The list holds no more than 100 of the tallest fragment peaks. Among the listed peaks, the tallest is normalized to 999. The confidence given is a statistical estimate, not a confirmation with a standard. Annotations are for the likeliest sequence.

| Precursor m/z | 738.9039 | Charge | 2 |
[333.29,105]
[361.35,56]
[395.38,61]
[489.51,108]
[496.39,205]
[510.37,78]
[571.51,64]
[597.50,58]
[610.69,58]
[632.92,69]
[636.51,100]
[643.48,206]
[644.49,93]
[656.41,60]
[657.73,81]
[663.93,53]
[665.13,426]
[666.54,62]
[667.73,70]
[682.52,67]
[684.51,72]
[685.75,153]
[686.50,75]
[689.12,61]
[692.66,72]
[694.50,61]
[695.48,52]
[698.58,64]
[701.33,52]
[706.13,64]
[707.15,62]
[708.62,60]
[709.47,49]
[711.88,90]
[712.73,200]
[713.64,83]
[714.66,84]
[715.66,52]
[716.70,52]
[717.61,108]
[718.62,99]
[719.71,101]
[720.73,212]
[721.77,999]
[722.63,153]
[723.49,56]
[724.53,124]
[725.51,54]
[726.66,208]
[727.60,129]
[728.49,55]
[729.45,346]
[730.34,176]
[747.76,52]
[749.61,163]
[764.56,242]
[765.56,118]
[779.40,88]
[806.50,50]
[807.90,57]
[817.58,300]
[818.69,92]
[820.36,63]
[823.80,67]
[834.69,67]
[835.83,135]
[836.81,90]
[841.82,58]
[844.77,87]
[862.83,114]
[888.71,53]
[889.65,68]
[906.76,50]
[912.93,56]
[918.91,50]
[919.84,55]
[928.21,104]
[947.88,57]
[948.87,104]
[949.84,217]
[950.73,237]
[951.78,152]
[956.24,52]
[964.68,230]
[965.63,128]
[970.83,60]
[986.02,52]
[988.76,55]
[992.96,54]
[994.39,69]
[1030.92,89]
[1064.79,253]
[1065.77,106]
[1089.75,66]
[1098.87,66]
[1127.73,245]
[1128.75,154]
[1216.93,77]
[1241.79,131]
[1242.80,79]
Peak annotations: y3 +ITK 361.35, y5 +GA 489.51, y6 +M[+15.9949] 636.51, y7 +L 749.61, y8 +L 862.83, y9 +S 949.84, y10 +D 1064.79, b8 841.82, b9 +M[+15.9949] 988.76, b4-H2O 395.38, b5-H2O 510.37, b6-H2O 597.50, precursor-H2O++ 729.45, y10 isotope 1065.77
Peptide: ELGLDSLLM[+15.9949]GAITK - near certain, 99%
Elemental formula: C64H113N15O22S
Precursor neutral mass: 1475.793 Da

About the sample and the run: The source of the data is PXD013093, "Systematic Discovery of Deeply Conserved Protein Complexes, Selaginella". Sample: Selaginella moellendorffii. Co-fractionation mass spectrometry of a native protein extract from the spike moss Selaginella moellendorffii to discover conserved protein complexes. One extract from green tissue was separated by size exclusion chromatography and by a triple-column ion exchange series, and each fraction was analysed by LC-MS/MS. Sample details: run type: fraction series; material: green tissue; extract: native protein extract, size exclusion chromatography; fraction: SEC fraction 20. The digesting enzyme was trypsin. Run on Orbitrap Fusion Lumos. The fragment scans are low resolution (about ±0.5 m/z).